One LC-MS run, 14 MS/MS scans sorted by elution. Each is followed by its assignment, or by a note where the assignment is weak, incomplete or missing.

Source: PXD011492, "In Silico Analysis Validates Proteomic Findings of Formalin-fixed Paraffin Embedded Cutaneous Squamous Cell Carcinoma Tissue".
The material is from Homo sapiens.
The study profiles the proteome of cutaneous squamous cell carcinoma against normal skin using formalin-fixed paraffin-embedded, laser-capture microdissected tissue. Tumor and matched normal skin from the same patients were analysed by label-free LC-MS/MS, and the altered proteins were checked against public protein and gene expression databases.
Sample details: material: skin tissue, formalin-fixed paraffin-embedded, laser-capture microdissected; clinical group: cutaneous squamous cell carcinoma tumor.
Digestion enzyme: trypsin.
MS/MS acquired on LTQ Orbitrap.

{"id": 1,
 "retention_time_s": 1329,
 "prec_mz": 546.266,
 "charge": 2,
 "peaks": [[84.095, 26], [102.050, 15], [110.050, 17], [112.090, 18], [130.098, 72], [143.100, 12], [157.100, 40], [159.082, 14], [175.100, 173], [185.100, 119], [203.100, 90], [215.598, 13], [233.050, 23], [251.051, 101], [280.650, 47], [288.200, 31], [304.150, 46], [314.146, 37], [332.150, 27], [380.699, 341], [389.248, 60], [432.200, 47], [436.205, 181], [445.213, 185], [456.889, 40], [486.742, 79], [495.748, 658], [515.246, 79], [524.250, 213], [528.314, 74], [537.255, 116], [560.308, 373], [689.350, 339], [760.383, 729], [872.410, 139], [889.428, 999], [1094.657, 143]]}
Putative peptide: TTEAEK(+14.02)NER (likely) / TTEAEKNE(+14.02)R (unlikely)
Too few site-determining ions to place the modification firmly.
From protein: Moesin (MSN, P26038)
Ion assignments, taking the likeliest candidate: 889.428 [y7] | 760.383 [y6] | 495.748 [y8(2+)] | 560.308 [y4] | 380.699 [y6(2+)] | 689.350 [y5] | 445.213 [y7(2+)] | 436.205 [y7-18(2+)] | 872.410 [y7-17] | 537.255 [precursor-18(2+)] | 203.100 [b2] | 486.742 [y8-18(2+)] | 304.150 [a3] | 332.150 [b3]

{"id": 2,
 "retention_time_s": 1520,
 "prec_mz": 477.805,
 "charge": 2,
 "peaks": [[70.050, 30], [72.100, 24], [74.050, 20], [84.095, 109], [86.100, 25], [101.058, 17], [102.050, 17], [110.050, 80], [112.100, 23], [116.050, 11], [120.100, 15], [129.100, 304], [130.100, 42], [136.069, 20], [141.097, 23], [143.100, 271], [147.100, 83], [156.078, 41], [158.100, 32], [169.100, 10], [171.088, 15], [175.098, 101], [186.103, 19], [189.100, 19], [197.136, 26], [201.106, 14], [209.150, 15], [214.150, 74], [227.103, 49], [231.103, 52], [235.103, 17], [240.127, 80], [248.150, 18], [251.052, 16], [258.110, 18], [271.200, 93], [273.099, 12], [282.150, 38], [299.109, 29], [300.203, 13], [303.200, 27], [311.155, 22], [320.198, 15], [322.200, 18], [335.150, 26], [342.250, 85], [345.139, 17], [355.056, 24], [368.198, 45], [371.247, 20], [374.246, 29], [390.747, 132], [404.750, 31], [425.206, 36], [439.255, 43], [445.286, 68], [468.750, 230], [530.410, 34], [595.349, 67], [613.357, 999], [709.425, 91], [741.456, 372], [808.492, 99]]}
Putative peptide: AK(+14.02)KPAAAGVK (probable)
Matched intensity: 47% | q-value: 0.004 | From protein: Histone H1.5 (H1-5, P16401)
Ion assignments: 613.357 [y7] | 741.456 [y8] | 129.100 [y1-18] | 808.492 [b9] | 709.425 [b8] | 342.250 [b3] | 214.150 [b2] | 404.750 [b9(2+)] | 303.200 [y3]

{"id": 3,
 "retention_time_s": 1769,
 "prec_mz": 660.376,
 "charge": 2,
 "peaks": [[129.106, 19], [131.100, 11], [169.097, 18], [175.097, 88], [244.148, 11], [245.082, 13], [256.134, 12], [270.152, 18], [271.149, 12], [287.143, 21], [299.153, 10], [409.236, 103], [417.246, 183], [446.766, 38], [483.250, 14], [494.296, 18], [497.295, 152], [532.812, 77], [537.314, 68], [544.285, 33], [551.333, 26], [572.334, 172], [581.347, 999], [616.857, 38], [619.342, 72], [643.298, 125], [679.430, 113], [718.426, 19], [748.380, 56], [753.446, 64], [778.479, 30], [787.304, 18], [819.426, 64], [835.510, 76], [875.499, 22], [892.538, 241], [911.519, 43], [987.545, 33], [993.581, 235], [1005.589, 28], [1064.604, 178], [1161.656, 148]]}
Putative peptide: SAPATGGVKK(+14.02)PHR (possible) / SAPATGGVK(+14.02)KPHR (possible)
Too few site-determining ions to place the modification firmly.
Ion assignments, taking the likeliest candidate: 581.347 [y11(2+)] | 892.538 [y8] | 993.581 [y9] | 1064.604 [y10] | 572.334 [y11-18(2+)] | 497.295 [y9(2+)] | 1161.656 [y11] | 679.430 [y5] | 532.812 [y10(2+)] | 835.510 [y7] | 911.519 [b10] | 616.857 [y12(2+)] | 446.766 [y8(2+)] | 551.333 [y4] | 875.499 [y8-17] | 483.250 [internal-PATGGV]

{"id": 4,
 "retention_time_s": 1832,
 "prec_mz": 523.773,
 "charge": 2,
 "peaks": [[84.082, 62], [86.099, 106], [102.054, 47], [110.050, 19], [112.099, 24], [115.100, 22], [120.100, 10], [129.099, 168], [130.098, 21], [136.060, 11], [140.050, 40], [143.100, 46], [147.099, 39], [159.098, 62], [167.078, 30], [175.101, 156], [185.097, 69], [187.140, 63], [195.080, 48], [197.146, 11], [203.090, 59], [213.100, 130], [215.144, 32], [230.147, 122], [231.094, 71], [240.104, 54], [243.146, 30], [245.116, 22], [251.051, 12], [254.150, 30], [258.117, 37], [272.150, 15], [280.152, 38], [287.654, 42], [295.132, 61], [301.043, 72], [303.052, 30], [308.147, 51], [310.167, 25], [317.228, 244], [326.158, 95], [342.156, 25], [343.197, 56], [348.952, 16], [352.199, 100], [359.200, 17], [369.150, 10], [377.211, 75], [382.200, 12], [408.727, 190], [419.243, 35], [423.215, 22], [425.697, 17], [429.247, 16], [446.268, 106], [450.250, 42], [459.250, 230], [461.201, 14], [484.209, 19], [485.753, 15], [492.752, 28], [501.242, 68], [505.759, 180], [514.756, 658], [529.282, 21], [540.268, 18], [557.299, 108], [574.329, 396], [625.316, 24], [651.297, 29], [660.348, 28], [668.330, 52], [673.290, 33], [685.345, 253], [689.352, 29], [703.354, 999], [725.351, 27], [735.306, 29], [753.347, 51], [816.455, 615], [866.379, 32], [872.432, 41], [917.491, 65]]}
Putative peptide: ETIEQEK(+14.02)R (probable)
Matched intensity: 49% | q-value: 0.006 | From protein: Thymosin beta-10 (TMSB10, P63313)
Ion assignments: 703.354 [y5] | 816.455 [y6] | 574.329 [y4] | 685.345 [y5-18] | 317.228 [y2] | 459.250 [y7(2+)] | 408.727 [y6(2+)] | 557.299 [y4-17] | 446.268 [y3] | 86.099 [L/I immonium] | 231.094 [b2] | 917.491 [y7] | 102.054 [a1] | 450.250 [y7-18(2+)] | 872.432 [b7] | 429.247 [y3-17]

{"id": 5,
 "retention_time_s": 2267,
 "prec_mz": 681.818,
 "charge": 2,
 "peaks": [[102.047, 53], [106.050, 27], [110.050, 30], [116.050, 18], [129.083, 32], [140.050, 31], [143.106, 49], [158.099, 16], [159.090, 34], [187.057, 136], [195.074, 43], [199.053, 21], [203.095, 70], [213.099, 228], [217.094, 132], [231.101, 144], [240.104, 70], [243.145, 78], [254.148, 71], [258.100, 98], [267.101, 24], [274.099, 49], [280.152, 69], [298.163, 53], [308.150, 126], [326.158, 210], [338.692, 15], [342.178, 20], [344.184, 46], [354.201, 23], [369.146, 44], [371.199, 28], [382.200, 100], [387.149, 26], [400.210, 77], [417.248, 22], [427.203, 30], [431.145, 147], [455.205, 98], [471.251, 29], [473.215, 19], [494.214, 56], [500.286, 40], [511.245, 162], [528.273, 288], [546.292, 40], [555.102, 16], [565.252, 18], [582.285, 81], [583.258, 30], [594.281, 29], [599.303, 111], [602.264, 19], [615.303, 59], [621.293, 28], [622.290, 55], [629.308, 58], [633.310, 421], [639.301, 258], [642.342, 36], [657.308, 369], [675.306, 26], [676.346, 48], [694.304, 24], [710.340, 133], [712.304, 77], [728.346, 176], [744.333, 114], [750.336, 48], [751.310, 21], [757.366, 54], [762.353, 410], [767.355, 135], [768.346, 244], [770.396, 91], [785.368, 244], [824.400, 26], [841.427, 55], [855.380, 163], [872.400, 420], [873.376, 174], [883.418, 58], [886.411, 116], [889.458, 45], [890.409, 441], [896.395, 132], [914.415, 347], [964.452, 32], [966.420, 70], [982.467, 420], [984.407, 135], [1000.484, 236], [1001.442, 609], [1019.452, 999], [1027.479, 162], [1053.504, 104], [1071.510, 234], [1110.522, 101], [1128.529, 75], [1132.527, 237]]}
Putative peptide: ETIEQEK(+14.02)QAGES (probable)
Matched intensity: 50% | From protein: Thymosin beta-4 (TMSB4X, P62328)
Ion assignments: 1019.452 [y9] | 1001.442 [y9-18] | 890.409 [y8] | 633.310 [y6] | 982.467 [b8-18] | 872.400 [y8-18] | 762.353 [y7] | 528.273 [internal-QEK(+14.02)Q] | 1132.527 [y10] | 1000.484 [b8] | 1071.510 [b9] | 873.376 [y8-17] | 231.101 [b2] | 308.150 [y6-18(2+)] | 744.333 [y7-18] | 1053.504 [b9-18] | 1110.522 [b10-18] | 455.205 [b4-18] | 712.304 [b6-18] | 1128.529 [b10] | 615.303 [y6-18] | 629.308 [b11(2+)] | 274.099 [y3-18] | 344.184 [b3] | 583.258 [b5-18] | 471.251 [internal-EK(+14.02)QA] | 106.050 [y1] | 387.149 [internal-EQE] | 473.215 [b4]

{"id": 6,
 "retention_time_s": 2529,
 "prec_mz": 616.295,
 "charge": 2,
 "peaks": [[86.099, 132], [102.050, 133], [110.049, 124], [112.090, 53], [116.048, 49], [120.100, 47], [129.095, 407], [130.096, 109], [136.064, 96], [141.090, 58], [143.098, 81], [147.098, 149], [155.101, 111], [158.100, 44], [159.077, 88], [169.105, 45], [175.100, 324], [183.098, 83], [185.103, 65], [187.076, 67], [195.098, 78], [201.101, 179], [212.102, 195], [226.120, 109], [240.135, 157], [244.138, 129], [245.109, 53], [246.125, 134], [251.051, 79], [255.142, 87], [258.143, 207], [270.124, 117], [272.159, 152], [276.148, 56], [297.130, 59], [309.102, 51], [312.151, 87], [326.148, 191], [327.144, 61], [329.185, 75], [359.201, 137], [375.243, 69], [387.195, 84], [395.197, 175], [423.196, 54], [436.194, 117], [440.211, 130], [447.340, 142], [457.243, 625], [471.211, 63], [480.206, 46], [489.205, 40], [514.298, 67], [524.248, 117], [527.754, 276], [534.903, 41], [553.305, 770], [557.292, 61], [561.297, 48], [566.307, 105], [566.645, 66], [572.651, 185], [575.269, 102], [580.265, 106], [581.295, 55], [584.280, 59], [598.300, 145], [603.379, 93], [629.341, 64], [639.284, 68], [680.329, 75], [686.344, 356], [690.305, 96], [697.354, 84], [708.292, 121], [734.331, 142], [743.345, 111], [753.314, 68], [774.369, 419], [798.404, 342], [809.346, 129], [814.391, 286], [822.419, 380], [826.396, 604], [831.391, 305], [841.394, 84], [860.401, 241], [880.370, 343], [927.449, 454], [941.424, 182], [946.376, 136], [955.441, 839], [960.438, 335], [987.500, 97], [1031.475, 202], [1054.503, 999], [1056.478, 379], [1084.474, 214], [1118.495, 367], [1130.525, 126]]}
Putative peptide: ISAEGGEQVE(+57.02)R (unlikely) / ISAEGGE(+57.02)QVER (unlikely)
Too few site-determining ions to place the modification firmly.
Ion assignments, taking the likeliest candidate: 774.369 [y6] | 1118.495 [y10] | 960.438 [y8] | 831.391 [y7] | 1031.475 [y9] | 272.159 [b3] | 86.099 [L/I immonium] | 440.211 [b5-18]

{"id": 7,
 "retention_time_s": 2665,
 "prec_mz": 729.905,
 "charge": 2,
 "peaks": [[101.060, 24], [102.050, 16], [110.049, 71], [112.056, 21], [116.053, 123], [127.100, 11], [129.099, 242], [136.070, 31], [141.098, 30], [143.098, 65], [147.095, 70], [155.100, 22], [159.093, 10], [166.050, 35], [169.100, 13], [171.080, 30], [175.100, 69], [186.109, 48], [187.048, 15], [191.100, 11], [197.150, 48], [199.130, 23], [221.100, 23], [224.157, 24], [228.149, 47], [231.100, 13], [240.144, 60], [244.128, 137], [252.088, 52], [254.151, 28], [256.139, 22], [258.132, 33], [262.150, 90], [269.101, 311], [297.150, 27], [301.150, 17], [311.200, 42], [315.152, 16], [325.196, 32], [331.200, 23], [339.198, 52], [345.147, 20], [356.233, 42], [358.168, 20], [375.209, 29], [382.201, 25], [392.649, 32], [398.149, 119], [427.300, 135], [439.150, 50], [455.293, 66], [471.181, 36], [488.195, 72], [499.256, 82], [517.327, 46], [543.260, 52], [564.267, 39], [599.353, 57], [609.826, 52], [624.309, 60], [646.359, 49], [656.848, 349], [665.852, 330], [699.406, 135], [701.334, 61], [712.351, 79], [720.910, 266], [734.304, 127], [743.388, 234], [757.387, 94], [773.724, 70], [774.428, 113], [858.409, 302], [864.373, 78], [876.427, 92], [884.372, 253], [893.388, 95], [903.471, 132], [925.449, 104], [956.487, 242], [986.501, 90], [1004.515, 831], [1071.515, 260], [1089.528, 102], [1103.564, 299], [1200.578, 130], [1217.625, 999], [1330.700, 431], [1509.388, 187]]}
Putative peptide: KLNVTEQEK(+14.02)IDK (probable)
Matched intensity: 50% | From protein: Alpha-enolase (ENO1, P06733)
Ion assignments: 1217.625 [y10] | 1004.515 [y8] | 1330.700 [y11] | 656.848 [b11(2+)] | 665.852 [y11(2+)] | 1103.564 [y9] | 720.910 [precursor-18(2+)] | 244.128 [y2-18] | 427.300 [a4] | 903.471 [y7] | 1200.578 [y10-17] | 774.428 [y6] | 925.449 [b8-17] | 757.387 [y6-17] | 986.501 [y8-18] | 488.195 [internal-TEQE] | 455.293 [b4] | 599.353 [b10(2+)] | 339.198 [b3-17] | 646.359 [y5] | 517.327 [y4] | 356.233 [b3]

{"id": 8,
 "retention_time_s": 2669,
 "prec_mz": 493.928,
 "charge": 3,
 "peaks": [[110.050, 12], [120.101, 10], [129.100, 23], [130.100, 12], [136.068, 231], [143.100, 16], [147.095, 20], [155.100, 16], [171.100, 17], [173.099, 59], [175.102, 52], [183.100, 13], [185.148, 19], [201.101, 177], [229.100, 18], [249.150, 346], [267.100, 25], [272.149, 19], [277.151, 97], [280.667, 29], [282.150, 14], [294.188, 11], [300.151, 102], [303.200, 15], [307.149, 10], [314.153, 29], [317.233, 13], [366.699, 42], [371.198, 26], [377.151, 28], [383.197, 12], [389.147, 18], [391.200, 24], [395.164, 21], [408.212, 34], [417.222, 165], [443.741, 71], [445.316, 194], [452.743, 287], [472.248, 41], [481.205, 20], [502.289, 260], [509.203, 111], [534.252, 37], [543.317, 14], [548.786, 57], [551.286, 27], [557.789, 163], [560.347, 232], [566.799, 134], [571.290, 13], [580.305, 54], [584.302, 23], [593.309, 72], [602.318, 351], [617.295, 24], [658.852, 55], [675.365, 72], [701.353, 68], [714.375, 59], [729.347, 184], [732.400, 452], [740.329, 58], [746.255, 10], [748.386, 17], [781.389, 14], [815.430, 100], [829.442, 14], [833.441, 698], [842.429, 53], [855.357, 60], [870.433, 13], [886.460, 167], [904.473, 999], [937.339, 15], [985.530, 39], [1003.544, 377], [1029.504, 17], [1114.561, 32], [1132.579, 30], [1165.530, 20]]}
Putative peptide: YLAEVATGDDKK(+14.02)R (likely) / YLAEVATGDDK(+14.02)KR (unlikely)
Too few site-determining ions to place the modification firmly.
From protein: 14-3-3 protein sigma (SFN, P31947)
Ion assignments, taking the likeliest candidate: 904.473 [y8] | 833.441 [y7] | 732.400 [y6] | 1003.544 [y9] | 602.318 [y11(2+)] | 452.743 [y8(2+)] | 502.289 [y9(2+)] | 560.347 [y4] | 445.316 [y3] | 886.460 [y8-18] | 417.222 [y7(2+)] | 557.789 [y10-18(2+)] | 566.799 [y10(2+)] | 300.151 [internal-AEV] | 815.430 [y7-18] | 277.151 [b2] | 675.365 [y5] | 593.309 [y11-18(2+)] | 443.741 [y8-18(2+)] | 714.375 [y6-18] | 658.852 [y12(2+)] | 366.699 [y6(2+)] | 985.530 [y9-18] | 408.212 [y7-18(2+)] | 1114.561 [y10-18] | 1132.579 [y10] | 748.386 [b7] | 543.317 [y4-17] | 317.233 [y2]

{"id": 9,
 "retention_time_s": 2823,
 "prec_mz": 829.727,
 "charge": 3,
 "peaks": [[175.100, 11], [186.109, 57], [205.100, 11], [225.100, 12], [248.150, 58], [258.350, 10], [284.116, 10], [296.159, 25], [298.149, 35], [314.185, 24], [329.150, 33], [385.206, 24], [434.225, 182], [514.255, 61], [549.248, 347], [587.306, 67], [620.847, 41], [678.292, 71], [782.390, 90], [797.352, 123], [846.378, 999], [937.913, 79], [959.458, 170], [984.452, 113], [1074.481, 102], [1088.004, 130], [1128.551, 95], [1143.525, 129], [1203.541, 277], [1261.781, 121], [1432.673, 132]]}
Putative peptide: GKQAEVANQETKEDLPAEN(+0.98)GETK (probable)
Matched intensity: 67% | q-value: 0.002 | From protein: Non-histone chromosomal protein HMG-14 (HMGN1, P05114)
Ion assignments: 846.378 [y8] | 549.248 [y5] | 1203.541 [y11] | 434.225 [y4] | 959.458 [y9] | 1432.673 [y13] | 1074.481 [y10] | 937.913 [y17(2+)] | 678.292 [y6] | 514.255 [b5] | 314.185 [b3]

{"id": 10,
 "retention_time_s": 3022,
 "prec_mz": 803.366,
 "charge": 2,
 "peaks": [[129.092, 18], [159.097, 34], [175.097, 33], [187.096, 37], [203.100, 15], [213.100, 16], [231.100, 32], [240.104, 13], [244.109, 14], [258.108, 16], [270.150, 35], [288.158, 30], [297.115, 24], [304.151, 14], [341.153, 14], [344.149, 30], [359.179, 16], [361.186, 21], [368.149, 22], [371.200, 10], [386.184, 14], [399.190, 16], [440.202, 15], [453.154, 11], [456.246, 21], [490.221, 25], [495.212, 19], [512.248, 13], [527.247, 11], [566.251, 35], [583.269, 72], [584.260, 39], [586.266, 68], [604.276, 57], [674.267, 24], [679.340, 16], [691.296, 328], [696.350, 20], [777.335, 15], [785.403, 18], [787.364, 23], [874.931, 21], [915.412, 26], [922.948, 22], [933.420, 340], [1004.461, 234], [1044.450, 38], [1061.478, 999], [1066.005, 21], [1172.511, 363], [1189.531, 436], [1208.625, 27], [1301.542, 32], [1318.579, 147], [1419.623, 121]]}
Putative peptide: SVTEQGAELSNEE(+57.02)R (likely) / SVTEQGAELSNE(+57.02)ER (unlikely)
Too few site-determining ions to place the modification firmly.
Ion assignments, taking the likeliest candidate: 1061.478 [y9] | 1189.531 [y10] | 1172.511 [y10-17] | 933.420 [y7] | 691.296 [y5] | 1004.461 [y8] | 1318.579 [y11] | 1419.623 [y12] | 586.266 [y10-18(2+)] | 584.260 [b6-18] | 1044.450 [y9-17] | 1301.542 [y11-17] | 344.149 [y2-17] | 288.158 [b3] | 915.412 [y7-18] | 490.221 [y3] | 674.267 [y5-17] | 361.186 [y2] | 399.190 [b4-18] | 258.108 [internal-EQ] | 527.247 [b5-18]

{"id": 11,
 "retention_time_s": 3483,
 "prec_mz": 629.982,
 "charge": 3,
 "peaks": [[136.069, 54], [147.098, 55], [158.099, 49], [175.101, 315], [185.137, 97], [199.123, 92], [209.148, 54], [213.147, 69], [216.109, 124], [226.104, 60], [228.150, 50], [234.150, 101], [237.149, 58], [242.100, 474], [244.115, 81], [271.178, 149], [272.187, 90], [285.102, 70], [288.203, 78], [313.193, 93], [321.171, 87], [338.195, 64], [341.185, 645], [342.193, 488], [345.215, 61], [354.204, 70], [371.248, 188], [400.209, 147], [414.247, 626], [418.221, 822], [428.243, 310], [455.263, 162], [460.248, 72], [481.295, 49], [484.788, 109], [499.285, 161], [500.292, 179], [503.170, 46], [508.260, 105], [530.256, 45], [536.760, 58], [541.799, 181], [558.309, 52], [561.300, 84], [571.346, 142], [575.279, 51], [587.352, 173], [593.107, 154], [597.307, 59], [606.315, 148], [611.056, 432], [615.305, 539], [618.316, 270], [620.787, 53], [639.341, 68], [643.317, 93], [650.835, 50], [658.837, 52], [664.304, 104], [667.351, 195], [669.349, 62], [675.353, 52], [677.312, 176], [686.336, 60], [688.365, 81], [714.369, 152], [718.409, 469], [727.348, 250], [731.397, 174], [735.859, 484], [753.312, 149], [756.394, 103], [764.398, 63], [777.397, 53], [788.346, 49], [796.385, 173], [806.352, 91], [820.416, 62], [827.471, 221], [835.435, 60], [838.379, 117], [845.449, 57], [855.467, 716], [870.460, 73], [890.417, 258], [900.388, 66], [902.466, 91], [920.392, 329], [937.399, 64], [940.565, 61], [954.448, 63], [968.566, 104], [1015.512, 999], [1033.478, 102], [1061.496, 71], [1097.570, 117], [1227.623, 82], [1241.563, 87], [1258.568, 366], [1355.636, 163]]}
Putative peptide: VLSK(+14.02)EFHLNESGDPSSK (likely) / VLSKE(+14.02)FHLNESGDPSSK (unlikely)
Too few site-determining ions to place the modification firmly.
From protein: Protein SET (SET, Q01105)
Ion assignments, taking the likeliest candidate: 855.467 [b7] | 735.859 [b13(2+)] | 718.409 [b6] | 920.392 [y9] | 428.243 [b7(2+)] | 727.348 [b13-17(2+)] | 827.471 [a7] | 541.799 [b9(2+)] | 677.312 [y7] | 606.315 [b10(2+)] | 571.346 [b5] | 484.788 [b8(2+)] | 968.566 [b8] | 1033.478 [y10] | 806.352 [y8] | 321.171 [y3] | 669.349 [b12-18(2+)] | 940.565 [a8] | 788.346 [y8-18] | 530.256 [y14(3+)]

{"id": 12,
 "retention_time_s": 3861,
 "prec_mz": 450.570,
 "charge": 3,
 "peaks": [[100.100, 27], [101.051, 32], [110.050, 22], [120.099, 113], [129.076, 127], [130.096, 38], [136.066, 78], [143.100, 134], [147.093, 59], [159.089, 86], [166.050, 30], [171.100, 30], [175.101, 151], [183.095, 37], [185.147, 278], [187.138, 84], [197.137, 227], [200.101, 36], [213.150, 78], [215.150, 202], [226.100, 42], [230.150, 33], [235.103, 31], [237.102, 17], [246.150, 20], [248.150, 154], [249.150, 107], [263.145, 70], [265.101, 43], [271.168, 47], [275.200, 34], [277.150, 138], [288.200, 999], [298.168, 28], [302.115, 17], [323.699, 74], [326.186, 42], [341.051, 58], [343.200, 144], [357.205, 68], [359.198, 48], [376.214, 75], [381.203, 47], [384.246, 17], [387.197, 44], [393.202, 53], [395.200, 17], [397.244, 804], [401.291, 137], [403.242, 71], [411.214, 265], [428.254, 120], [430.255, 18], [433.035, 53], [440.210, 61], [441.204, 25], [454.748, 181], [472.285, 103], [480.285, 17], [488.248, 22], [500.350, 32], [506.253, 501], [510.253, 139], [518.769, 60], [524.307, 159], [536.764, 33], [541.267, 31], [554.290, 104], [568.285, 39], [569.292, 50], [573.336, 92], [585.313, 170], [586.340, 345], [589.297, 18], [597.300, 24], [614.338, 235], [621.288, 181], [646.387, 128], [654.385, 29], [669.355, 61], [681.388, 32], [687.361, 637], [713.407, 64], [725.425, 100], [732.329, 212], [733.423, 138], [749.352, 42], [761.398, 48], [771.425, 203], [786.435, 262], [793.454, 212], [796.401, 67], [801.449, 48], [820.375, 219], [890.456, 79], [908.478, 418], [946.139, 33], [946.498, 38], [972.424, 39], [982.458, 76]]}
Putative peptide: no reliable match

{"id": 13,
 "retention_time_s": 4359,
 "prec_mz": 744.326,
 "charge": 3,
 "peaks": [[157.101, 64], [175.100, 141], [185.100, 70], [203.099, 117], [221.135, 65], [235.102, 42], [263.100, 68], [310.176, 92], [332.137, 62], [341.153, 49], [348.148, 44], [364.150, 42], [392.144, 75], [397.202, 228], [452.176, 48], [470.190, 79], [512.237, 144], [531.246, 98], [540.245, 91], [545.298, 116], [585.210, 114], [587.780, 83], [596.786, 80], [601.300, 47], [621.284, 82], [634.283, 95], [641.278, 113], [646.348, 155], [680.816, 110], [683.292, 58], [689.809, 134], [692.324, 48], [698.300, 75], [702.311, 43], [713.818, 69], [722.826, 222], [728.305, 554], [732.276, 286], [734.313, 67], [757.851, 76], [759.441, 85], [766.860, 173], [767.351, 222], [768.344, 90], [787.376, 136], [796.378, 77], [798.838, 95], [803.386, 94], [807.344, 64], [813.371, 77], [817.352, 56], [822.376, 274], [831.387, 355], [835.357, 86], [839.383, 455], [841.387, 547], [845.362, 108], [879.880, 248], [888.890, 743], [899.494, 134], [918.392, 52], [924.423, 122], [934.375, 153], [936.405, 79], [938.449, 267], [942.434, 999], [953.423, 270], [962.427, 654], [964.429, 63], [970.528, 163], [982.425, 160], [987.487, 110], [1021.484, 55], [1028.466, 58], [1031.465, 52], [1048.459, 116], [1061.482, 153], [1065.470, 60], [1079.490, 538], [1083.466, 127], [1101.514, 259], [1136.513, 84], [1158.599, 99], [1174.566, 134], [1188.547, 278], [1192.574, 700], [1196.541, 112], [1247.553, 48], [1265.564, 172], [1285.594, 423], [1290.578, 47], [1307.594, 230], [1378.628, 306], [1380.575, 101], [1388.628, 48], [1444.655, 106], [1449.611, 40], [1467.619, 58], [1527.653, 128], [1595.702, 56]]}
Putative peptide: TTFDE(+57.02)AMADLHTLSEDSYK (unlikely) / TTFD(+57.02)EAMADLHTLSEDSYK (unlikely) / (+57.02)-TTFDEAMADLHTLSEDSYK (unlikely) / TTFDEAM(+57.02)ADLHTLSEDSYK (unlikely)
Too few site-determining ions to place the modification firmly.
Ion assignments, taking the likeliest candidate: 942.434 [y8] | 1192.574 [y10] | 728.305 [y6] | 841.387 [y7] | 1079.490 [y9] | 1378.628 [y12] | 1307.594 [y11] | 397.202 [y3] | 1061.482 [y9-18] | 512.237 [y4] | 689.809 [y12(2+)] | 1174.566 [y10-18] | 924.423 [y8-18] | 203.099 [b2] | 641.278 [y5] | 680.816 [y12-18(2+)] | 531.246 [y9-18(2+)] | 310.176 [y2] | 540.245 [y9(2+)] | 587.780 [y10-18(2+)] | 596.786 [y10(2+)] | 1065.470 [y18(2+)] | 1290.578 [y11-17] | 364.150 [internal-TFD]

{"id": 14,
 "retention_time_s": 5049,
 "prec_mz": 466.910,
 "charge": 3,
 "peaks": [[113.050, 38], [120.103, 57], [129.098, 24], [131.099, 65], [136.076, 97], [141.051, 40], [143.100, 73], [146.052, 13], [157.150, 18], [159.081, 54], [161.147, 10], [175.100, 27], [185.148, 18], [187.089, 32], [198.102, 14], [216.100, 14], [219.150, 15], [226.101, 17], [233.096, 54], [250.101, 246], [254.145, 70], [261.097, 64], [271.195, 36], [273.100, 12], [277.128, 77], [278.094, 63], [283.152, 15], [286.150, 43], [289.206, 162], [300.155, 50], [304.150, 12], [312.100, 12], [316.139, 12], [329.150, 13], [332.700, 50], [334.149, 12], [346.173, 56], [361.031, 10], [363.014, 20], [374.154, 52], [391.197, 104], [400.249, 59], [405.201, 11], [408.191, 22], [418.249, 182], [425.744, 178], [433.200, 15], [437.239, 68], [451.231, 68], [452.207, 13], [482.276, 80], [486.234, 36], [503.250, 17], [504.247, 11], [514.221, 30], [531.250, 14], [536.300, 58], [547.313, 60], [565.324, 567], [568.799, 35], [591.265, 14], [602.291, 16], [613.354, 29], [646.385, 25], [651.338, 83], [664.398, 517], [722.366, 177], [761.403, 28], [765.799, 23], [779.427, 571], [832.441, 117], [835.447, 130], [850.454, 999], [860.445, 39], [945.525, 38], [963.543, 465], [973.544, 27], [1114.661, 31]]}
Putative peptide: GTNYLADVFEK(+14.02)K (unlikely)
Ion assignments: 850.454 [y7] | 779.427 [y6] | 565.324 [y4] | 664.398 [y5] | 963.543 [y8] | 425.744 [y7(2+)] | 832.441 [y7-18] | 391.197 [internal-NYL] | 136.076 [Y immonium] | 482.276 [y8(2+)] | 547.313 [y4-18] | 400.249 [y3-18] | 300.155 [internal-LAD] | 332.700 [y5(2+)] | 945.525 [y8-18] | 761.403 [y6-18] | 646.385 [y5-18] | 602.291 [b6-18] | 531.250 [b5-18]